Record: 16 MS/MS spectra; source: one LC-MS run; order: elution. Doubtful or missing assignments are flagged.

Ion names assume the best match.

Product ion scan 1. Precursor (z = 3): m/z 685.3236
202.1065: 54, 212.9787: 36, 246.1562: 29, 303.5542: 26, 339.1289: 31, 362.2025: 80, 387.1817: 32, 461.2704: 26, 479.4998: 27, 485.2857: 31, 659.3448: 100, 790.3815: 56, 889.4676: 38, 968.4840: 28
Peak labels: 362.2025 = y3, 461.2704 = y4, 889.4676 = y8, 387.1817 = b4
Assignment: ISDAIM(ox)NM(ox)QENSVQVSQK
Estimated probability: 60%
Other candidates: something unlisted, probability 40%

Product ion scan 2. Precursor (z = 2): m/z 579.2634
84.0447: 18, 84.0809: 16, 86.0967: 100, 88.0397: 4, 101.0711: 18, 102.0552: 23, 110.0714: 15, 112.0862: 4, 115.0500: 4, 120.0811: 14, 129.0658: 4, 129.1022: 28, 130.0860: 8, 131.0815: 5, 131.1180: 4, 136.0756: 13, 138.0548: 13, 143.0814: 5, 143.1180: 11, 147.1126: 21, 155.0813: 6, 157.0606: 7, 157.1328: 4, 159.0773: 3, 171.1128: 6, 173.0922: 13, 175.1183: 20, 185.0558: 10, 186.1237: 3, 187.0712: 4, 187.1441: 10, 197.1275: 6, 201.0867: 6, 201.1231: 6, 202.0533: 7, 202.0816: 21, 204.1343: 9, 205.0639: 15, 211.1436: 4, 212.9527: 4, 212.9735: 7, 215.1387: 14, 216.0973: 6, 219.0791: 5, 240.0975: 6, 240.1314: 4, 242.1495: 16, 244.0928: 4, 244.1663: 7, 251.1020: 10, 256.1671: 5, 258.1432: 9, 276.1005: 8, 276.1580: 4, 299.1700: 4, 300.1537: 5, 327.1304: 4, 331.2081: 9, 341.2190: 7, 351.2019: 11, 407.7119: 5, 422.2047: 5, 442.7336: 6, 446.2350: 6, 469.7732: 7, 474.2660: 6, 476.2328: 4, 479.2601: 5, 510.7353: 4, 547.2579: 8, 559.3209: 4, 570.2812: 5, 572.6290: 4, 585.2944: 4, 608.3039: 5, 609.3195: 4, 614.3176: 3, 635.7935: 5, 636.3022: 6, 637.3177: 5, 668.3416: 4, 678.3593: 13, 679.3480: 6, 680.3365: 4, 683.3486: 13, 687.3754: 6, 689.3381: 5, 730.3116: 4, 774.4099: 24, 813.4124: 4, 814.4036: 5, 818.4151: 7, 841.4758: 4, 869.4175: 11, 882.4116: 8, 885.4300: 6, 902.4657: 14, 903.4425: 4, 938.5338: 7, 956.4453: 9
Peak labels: 147.1126 = y1, 204.1343 = y2, 351.2019 = y3, 479.2601 = y4, 683.3486 = y6, 869.4175 = y8, 956.4453 = y9, 202.0816 = b2, 129.1022 = y1-H2O, 130.0860 = y1-NH3, 186.1237 = y2-H2O, 185.0558 = b2-NH3, 84.0447 = immonium E-H2O, 84.0809 = immonium K-NH3, 101.0711 = immonium Q, 102.0552 = immonium E, 120.0811 = immonium F
Assignment: SNSGEGFQFGK
Estimated probability: 90%
PTMs: none
Elemental formula: C50H72N14O18
Likely also present: AAIQSQLDGVR, 2+, precursor 579.32. Ions: 143.0814 = b2, 175.1183 = y1, 256.1671 = b3, 331.2081 = y3, 446.2350 = y4, 559.3209 = y5, 687.3754 = y6, 774.4099 = y7, 902.4657 = y8

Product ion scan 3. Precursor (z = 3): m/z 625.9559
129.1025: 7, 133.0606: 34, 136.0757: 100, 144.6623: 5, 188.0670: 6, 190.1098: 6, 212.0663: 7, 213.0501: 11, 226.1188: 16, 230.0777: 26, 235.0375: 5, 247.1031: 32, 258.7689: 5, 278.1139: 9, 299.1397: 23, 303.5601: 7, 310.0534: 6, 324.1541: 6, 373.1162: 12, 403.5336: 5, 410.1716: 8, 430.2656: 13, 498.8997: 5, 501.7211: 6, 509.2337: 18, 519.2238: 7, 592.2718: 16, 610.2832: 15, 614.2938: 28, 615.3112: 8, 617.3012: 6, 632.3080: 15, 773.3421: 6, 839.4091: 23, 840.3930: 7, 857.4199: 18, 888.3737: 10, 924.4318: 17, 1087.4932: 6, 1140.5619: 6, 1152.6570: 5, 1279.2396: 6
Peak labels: 133.0606 = y1, 247.1031 = y2, 410.1716 = y3, 519.2238 = b4, 632.3080 = b5, 857.4199 = b7, 230.0777 = y2-NH3, 373.1162 = b3-H2O, 614.2938 = b5-H2O, 839.4091 = b7-H2O, 840.3930 = b7-NH3, 226.1188 = internal PQ, 278.1139 = internal YN, 324.1541 = internal PPE, 509.2337 = internal PPEGQ, 610.2832 = internal PPEGQT, 136.0757 = immonium Y
Assignment: ENM(ox)KLPQPPEGQTYNN
Estimated probability: 90%
PTMs: oxidation on M3
Elemental formula: C79H122N22O29S

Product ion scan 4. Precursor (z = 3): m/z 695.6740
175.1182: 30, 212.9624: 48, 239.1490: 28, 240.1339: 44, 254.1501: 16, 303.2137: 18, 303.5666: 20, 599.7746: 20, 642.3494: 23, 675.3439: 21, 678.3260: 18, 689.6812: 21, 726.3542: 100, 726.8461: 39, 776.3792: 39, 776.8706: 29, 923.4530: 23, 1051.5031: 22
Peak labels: 175.1182 = y1, 303.2137 = y2, 675.3439 = y5, 776.3792 = y6, 923.4530 = y7, 1051.5031 = y8, 599.7746 = y9^2, 726.3542 = y12^2, 776.8706 = y13^2, 239.1490 = b2-H2O, 240.1339 = b2-NH3, 689.6812 = precursor-H2O^3, 254.1501 = internal PGV
Assignment: QKFETPGVM(ox)QFTNEEKR
Estimated probability: 99%
PTMs: oxidation on M9
Elemental formula: C90H141N25O30S

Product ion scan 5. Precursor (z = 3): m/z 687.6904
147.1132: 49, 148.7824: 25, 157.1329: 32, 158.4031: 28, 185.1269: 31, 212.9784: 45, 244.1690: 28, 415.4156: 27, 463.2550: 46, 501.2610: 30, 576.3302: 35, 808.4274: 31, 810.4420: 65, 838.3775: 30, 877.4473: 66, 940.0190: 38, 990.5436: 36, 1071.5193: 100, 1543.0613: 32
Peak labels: 147.1132 = y1, 463.2550 = y5, 576.3302 = y6, 810.4420 = y8, 1071.5193 = y10, 185.1269 = b2, 877.4473 = b8, 990.5436 = b9, 157.1329 = a2
Assignment: ALVNHENVISC(pam)PHLGASTK
Estimated probability: 90%
PTMs: propionamide on C11
Elemental formula: C88H145N27O28S

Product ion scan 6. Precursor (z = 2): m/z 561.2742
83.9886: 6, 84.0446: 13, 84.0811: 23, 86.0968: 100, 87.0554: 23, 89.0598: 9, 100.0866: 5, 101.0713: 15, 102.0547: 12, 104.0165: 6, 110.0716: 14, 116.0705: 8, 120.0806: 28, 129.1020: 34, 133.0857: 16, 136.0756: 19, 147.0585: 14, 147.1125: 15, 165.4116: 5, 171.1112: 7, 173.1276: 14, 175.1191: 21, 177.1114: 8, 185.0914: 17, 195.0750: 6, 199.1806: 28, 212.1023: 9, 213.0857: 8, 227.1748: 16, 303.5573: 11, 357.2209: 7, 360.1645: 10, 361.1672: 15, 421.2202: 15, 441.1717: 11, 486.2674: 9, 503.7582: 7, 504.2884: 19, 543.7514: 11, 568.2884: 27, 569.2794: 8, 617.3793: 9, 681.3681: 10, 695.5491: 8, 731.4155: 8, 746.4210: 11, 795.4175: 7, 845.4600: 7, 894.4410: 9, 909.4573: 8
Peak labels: 175.1191 = y1, 421.2202 = y3, 568.2884 = y4, 681.3681 = y5, 795.4175 = y6, 909.4573 = y7, 503.7582 = y8^2, 213.0857 = b2, 441.1717 = b4, 357.2209 = y3-CH4SO, 504.2884 = y4-CH4SO, 731.4155 = y6-CH4SO, 845.4600 = y7-CH4SO, 195.0750 = b2-H2O, 185.0914 = a2, 86.0968 = immonium L/I, 87.0554 = immonium N, 120.0806 = immonium F
Assignment: DPNNLFM(ox)VR
Estimated probability: 99%
PTMs: oxidation on M7
Elemental formula: C48H76N14O15S

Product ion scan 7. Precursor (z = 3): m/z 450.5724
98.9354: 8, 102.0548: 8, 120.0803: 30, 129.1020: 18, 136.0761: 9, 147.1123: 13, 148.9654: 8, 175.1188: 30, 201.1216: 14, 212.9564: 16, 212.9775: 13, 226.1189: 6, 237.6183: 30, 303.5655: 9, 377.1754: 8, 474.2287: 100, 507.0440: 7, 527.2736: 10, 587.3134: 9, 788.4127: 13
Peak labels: 175.1188 = y1, 377.1754 = y3, 474.2287 = y4, 237.6183 = y4^2, 587.3134 = y5, 201.1216 = b2, 527.2736 = b6-H2O, 120.0803 = immonium F
Assignment: VTSGISFAIPSDR
Estimated probability: 90%
PTMs: none
Elemental formula: C59H96N16O20

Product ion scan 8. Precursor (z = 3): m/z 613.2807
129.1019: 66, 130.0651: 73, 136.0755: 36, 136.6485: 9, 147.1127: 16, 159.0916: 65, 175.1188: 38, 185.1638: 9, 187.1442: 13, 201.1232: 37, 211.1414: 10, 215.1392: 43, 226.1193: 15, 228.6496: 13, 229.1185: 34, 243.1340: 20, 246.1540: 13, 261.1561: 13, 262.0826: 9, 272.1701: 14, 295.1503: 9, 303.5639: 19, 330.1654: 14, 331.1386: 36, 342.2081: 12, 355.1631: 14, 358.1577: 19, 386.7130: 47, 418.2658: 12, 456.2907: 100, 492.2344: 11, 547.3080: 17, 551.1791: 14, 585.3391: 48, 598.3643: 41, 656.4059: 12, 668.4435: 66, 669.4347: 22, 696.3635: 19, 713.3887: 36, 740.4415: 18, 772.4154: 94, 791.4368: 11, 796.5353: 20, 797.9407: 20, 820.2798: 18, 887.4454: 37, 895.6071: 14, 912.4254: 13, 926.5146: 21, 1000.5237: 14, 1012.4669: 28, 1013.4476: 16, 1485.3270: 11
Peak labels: 147.1127 = y1, 418.2658 = y4, 547.3080 = y5, 772.4154 = y7, 386.7130 = y7^2, 887.4454 = y8, 1000.5237 = y9, 262.0826 = b2, 551.1791 = b5, 129.1019 = y1-H2O, 201.1232 = y4-NH3^2, 330.1654 = internal TLD, 355.1631 = internal PQE, 159.0916 = immonium W
Assignment: C(pam)SSSDWTLDPQELASK
Estimated probability: 99%
PTMs: propionamide on C1
Elemental formula: C77H120N20O30S
Likely also present: HNVMISTEWAAPNVLR, 3+, precursor 613.31. Ions: 175.1188 = y1, 598.3643 = y5, 740.4415 = y7, 912.4254 = b8, 926.5146 = y8

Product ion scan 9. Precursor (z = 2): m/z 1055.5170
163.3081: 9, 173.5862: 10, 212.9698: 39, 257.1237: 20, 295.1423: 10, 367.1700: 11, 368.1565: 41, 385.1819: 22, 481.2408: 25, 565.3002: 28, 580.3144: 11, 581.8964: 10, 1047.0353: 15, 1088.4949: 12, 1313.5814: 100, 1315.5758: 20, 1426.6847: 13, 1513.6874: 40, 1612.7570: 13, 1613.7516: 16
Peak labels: 565.3002 = y5, 1313.5814 = y11, 1426.6847 = y12, 1513.6874 = y13, 1612.7570 = y14, 257.1237 = b3, 385.1819 = b4, 367.1700 = b4-H2O, 368.1565 = b4-NH3, 481.2408 = b5-NH3, 580.3144 = b6-NH3, 1613.7516 = y14 M+1
Assignment: QGAQIVSLPEC(pam)FNSPYGTK
Estimated probability: 90%
PTMs: propionamide on C11
Elemental formula: C93H144N24O30S

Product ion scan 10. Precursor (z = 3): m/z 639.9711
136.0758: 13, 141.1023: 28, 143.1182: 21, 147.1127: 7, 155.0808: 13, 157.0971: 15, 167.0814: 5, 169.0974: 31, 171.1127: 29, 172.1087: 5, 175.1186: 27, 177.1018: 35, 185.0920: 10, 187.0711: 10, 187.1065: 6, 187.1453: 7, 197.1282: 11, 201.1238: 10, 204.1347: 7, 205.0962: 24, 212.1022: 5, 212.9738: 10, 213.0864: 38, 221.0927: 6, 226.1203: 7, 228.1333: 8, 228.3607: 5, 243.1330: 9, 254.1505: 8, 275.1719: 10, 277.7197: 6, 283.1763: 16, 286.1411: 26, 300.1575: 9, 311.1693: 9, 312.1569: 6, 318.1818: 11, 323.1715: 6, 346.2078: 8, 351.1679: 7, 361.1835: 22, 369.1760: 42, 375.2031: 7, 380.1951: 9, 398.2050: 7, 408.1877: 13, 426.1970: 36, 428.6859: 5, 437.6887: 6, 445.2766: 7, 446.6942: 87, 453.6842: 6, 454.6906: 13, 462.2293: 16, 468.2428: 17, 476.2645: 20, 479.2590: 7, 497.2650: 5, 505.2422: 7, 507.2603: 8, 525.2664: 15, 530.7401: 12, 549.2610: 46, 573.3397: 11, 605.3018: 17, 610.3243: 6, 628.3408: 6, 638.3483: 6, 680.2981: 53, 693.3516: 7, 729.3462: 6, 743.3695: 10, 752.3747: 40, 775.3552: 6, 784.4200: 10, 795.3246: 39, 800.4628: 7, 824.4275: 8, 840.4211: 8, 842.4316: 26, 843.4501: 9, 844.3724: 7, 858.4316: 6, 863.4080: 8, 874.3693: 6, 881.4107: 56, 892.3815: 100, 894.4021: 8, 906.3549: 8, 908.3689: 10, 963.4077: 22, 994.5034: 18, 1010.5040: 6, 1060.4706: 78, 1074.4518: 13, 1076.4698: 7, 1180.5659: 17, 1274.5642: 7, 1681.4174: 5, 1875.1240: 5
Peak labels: 175.1186 = y1, 361.1835 = y3, 462.2293 = y4, 549.2610 = y5, 680.2981 = y6, 795.3246 = y7, 892.3815 = y8, 446.6942 = y8^2, 963.4077 = y9, 1060.4706 = y10, 530.7401 = y10^2, 1274.5642 = y12, 205.0962 = b2, 318.1818 = b3, 375.2031 = b4, 858.4316 = b9, 874.3693 = y8-H2O, 437.6887 = y8-H2O^2, 840.4211 = b9-H2O, 177.1018 = a2, 312.1569 = internal DVP
Assignment: GFIGP(ox)GVDVPAPDMSTGER
Estimated probability: 98%
PTMs: oxidation on P5
Elemental formula: C82H128N22O29S

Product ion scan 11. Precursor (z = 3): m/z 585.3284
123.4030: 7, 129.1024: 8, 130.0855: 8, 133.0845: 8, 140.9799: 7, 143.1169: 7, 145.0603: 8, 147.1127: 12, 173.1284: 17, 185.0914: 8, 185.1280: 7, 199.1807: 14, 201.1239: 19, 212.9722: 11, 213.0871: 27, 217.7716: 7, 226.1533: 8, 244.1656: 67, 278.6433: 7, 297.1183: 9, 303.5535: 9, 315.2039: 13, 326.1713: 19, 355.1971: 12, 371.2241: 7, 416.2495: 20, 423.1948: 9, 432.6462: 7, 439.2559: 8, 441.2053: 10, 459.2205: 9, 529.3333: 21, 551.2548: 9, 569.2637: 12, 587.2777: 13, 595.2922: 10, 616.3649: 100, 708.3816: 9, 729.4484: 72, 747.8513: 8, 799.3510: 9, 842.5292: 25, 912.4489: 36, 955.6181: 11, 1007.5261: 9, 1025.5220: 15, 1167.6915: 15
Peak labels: 147.1127 = y1, 244.1656 = y2, 315.2039 = y3, 416.2495 = y4, 529.3333 = y5, 616.3649 = y6, 729.4484 = y7, 842.5292 = y8, 955.6181 = y9, 1167.6915 = y11, 145.0603 = b2, 459.2205 = b6, 587.2777 = b7, 799.3510 = b9, 912.4489 = b10, 1025.5220 = b11, 129.1024 = y1-H2O, 130.0855 = y1-NH3, 226.1533 = y2-H2O, 441.2053 = b6-H2O, 569.2637 = b7-H2O, 173.1284 = internal IS-CO, 185.0914 = internal PD-CO, 201.1239 = internal IS, 213.0871 = internal PD, 326.1713 = internal PDL, 439.2559 = internal PDLL
Assignment: GSSGGIQPDLLISLTAPK
Estimated probability: 99%
PTMs: none
Elemental formula: C77H132N20O26

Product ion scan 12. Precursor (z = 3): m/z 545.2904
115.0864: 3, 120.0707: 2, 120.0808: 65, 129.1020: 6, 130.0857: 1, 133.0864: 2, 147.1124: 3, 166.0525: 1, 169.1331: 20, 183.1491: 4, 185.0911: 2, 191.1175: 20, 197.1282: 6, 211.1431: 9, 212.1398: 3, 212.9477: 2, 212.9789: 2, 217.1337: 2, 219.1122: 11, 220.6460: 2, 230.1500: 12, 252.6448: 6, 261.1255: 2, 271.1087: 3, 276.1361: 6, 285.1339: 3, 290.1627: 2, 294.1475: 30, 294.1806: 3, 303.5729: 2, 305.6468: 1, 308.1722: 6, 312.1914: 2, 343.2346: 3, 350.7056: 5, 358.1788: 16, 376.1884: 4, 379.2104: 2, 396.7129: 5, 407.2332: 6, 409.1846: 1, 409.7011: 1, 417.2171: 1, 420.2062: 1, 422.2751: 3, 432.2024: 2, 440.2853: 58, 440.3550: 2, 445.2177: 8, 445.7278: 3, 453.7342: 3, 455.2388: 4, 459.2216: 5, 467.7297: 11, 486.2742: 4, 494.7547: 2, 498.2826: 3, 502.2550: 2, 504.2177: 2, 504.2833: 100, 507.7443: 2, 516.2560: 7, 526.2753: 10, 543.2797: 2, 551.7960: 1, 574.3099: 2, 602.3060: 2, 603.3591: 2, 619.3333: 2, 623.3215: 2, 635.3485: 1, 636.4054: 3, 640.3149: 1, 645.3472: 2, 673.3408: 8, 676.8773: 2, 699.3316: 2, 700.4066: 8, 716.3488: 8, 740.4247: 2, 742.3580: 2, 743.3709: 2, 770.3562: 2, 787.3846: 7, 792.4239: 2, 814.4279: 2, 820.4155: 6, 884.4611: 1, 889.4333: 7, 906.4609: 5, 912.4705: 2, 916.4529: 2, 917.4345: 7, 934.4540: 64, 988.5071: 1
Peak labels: 147.1124 = y1, 294.1475 = y2, 407.2332 = y3, 504.2833 = y4, 252.6448 = y4^2, 603.3591 = y5, 700.4066 = y6, 350.7056 = y6^2, 623.3215 = y10^2, 219.1122 = b2, 276.1361 = b3, 526.2753 = b5, 673.3408 = b6, 820.4155 = b7, 934.4540 = b8, 467.7297 = b8^2, 516.2560 = b9^2, 129.1020 = y1-H2O, 130.0857 = y1-NH3, 230.1500 = y2-CH4SO, 343.2346 = y3-CH4SO, 440.2853 = y4-CH4SO, 486.2742 = y4-H2O, 220.6460 = y4-CH4SO^2, 636.4054 = y6-CH4SO, 916.4529 = b8-H2O, 917.4345 = b8-NH3, 459.2216 = b8-NH3^2, 507.7443 = b9-NH3^2, 191.1175 = a2, 498.2826 = a5, 645.3472 = a6, 906.4609 = a8, 169.1331 = internal PV-CO, 183.1491 = internal PL-CO, 197.1282 = internal PV, 211.1431 = internal PL, 261.1255 = internal LM(ox), 285.1339 = internal HF, 294.1806 = internal PVP, 308.1722 = internal GLH, 358.1788 = internal PLM(ox), 379.2104 = internal AGLH, 409.1846 = internal FFN, 432.2024 = internal HFF, 455.2388 = internal GLHF, 120.0808 = immonium F
Assignment: FAGLHFFNPVPLM(ox)K
Estimated probability: 99%
PTMs: oxidation on M13
Elemental formula: C80H116N18O17S

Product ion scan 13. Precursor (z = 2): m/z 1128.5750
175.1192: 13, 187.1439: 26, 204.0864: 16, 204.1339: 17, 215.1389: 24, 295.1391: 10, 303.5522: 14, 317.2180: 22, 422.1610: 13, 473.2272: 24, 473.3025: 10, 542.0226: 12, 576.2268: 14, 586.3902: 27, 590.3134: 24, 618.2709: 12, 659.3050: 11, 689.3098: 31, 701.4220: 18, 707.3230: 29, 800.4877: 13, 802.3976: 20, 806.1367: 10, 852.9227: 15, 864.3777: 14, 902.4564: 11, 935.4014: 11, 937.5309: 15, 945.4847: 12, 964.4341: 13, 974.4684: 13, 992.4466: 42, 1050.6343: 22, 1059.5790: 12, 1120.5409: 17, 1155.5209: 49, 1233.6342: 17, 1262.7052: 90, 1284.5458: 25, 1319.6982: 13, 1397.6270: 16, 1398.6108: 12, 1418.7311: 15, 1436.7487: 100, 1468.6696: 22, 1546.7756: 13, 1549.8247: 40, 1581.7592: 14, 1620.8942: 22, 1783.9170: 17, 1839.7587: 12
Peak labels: 204.1339 = y2, 317.2180 = y3, 473.3025 = y5, 586.3902 = y6, 701.4220 = y7, 800.4877 = y8, 937.5309 = y9, 1050.6343 = y10, 1262.7052 = y12, 1436.7487 = y13, 1549.8247 = y14, 1620.8942 = y15, 1783.9170 = y16, 215.1389 = b2, 473.2272 = b4, 707.3230 = b6, 1418.7311 = y13-H2O, 618.2709 = b5-H2O, 689.3098 = b6-H2O, 802.3976 = b7-H2O, 187.1439 = a2
Assignment: TIEEYAIC(pam)PDLHVDLGVLGK
Estimated probability: 90%
PTMs: propionamide on C8
Elemental formula: C101H162N24O32S
Likely also present: VLGAHILGPGAGEM(ox)VNEAALALEYGASC(pam)EDIAR, 3+, precursor 1128.89. Ions: 175.1192 = y1, 992.4466 = y9, 1284.5458 = y11, 1397.6270 = y12, 1468.6696 = y13, 1581.7592 = y14

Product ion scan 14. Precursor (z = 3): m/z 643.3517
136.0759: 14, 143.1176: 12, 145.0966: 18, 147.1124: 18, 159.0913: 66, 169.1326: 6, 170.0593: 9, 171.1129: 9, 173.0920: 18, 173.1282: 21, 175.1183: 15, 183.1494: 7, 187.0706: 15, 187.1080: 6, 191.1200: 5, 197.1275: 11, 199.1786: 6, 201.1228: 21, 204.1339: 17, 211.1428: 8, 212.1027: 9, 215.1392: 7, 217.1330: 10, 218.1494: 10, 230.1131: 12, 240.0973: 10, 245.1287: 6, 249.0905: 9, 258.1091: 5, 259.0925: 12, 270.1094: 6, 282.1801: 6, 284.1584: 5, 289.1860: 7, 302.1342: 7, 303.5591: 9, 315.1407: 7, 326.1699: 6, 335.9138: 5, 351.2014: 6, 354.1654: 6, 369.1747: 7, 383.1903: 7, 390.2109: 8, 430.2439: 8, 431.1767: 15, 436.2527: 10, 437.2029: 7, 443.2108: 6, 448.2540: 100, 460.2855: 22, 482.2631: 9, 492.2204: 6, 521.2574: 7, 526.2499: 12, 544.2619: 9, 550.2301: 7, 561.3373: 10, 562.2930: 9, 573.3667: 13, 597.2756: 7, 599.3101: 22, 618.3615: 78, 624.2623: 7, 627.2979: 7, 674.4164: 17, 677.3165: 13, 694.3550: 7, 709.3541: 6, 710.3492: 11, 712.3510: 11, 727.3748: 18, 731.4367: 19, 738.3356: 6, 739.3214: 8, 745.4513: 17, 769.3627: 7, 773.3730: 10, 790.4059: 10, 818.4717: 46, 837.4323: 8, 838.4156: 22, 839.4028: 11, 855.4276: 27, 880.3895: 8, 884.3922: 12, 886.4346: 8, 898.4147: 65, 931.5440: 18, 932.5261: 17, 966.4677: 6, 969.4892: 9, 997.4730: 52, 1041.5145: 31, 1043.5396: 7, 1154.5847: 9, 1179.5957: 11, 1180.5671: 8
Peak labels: 147.1124 = y1, 204.1339 = y2, 351.2014 = y3, 448.2540 = y4, 561.3373 = y5, 618.3615 = y6, 731.4367 = y7, 818.4717 = y8, 931.5440 = y9, 211.1428 = b2, 383.1903 = b4, 482.2631 = b5, 712.3510 = b7, 769.3627 = b8, 898.4147 = b9, 997.4730 = b10, 187.1080 = y2-NH3, 430.2439 = y4-H2O, 880.3895 = b9-H2O, 1179.5957 = b12-H2O, 183.1494 = a2, 969.4892 = a10, 270.1094 = internal PGD, 369.1747 = internal PGDV
Assignment: LPGDVTEGEVISLGLPFGK
Estimated probability: 99%
PTMs: none
Elemental formula: C88H142N20O28
Likely also present: TM(ox)VEFLEQGEATLSVVR, 3+, precursor 642.33. Ions: 175.1183 = y1, 249.0905 = b2, 460.2855 = y4, 573.3667 = y5, 674.4164 = y6, 745.4513 = y7

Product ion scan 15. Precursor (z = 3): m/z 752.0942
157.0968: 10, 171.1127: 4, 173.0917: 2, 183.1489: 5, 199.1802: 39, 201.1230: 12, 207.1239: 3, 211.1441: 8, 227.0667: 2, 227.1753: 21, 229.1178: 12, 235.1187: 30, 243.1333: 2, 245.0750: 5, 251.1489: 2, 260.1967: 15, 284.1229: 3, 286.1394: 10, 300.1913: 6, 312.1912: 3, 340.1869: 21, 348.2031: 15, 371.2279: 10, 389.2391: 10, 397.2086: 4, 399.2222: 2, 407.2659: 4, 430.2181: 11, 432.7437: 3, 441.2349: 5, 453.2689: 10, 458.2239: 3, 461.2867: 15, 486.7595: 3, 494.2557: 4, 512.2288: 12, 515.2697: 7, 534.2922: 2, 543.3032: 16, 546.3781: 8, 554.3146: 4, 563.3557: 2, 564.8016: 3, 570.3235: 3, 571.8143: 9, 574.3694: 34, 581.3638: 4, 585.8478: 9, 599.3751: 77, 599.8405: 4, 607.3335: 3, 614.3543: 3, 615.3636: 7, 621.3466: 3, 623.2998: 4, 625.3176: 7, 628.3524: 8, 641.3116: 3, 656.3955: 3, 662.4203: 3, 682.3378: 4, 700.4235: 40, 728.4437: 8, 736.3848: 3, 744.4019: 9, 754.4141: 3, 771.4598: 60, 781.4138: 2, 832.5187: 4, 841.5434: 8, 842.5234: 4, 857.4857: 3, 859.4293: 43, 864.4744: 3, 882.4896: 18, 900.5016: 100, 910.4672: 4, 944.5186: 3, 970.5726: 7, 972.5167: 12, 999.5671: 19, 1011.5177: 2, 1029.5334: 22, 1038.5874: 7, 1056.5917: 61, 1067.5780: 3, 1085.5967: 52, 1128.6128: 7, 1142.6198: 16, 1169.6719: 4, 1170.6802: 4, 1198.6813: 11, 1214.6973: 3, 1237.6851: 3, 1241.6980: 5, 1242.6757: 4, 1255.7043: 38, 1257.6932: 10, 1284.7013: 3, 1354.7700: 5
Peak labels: 260.1967 = y2, 389.2391 = y3, 599.3751 = y5, 300.1913 = y5^2, 700.4235 = y6, 771.4598 = y7, 900.5016 = y8, 999.5671 = y9, 1056.5917 = y10, 1169.6719 = y11, 1284.7013 = y12, 227.1753 = b2, 461.2867 = b4, 574.3694 = b5, 728.4437 = b7, 970.5726 = b9, 1085.5967 = b10, 543.3032 = b10^2, 1198.6813 = b11, 599.8405 = b11^2, 1255.7043 = b12, 628.3524 = b12^2, 1354.7700 = b13, 371.2279 = y3-H2O, 581.3638 = y5-H2O, 882.4896 = y8-H2O, 1038.5874 = y10-H2O, 1067.5780 = b10-H2O, 534.2922 = b10-H2O^2, 1237.6851 = b12-H2O, 199.1802 = a2, 546.3781 = a5, 1170.6802 = a11, 157.0968 = internal GV, 171.1127 = internal GL, 173.0917 = internal AT, 183.1489 = internal LP-CO, 201.1230 = internal DL-CO, 207.1239 = internal PH-CO, 211.1441 = internal LP, 227.0667 = internal ED-H2O, 229.1178 = internal DL, 235.1187 = internal PH, 243.1333 = internal LE, 245.0750 = internal ED, 251.1489 = internal HL, 286.1394 = internal DLG, 312.1912 = internal TPL, 340.1869 = internal PLE, 348.2031 = internal LPH, 397.2086 = internal PGLE, 399.2222 = internal LGVE, 441.2349 = internal TPLE, 453.2689 = internal PLEL, 615.3636 = internal PHLPGL, 625.3176 = internal PGLEDL
Assignment: ILPHLPGLEDLGVEATPLELK
Estimated probability: 99%
PTMs: none
Elemental formula: C104H172N24O31

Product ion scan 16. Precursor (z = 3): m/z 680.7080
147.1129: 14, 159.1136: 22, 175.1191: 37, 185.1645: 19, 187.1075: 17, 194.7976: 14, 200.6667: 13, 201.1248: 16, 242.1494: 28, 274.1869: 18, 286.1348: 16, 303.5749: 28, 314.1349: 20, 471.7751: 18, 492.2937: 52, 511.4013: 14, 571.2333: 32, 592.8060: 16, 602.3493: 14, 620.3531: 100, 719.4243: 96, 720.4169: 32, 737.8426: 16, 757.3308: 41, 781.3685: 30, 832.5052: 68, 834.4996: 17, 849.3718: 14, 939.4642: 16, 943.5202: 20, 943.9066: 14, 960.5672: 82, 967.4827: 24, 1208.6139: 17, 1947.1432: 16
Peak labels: 175.1191 = y1, 274.1869 = y2, 492.2937 = y4, 620.3531 = y5, 719.4243 = y6, 832.5052 = y7, 960.5672 = y8, 187.1075 = b2, 757.3308 = b7, 967.4827 = b9, 1208.6139 = b11, 943.5202 = y8-NH3, 159.1136 = a2, 242.1494 = internal IQ, 314.1349 = internal SPE, 571.2333 = internal PESQE
Assignment: VSPESQEPLIQLVQAFVR
Estimated probability: 99%
PTMs: none
Elemental formula: C92H150N24O28

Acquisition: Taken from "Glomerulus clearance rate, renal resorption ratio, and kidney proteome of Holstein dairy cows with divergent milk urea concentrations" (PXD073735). The sample is from Bos taurus. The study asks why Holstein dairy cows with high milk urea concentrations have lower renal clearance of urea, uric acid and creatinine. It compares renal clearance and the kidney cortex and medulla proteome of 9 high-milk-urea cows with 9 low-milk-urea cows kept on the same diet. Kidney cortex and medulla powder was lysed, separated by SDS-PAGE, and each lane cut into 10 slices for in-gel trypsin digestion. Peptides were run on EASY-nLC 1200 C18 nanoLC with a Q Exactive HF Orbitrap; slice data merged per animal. Recorded for this sample: strain: German Holstein; material: kidney cortex and medulla; medium: total mixed ration, 15% crude protein. Digestion of the proteins employed trypsin. Tandem mass spectra were obtained on Q Exactive HF.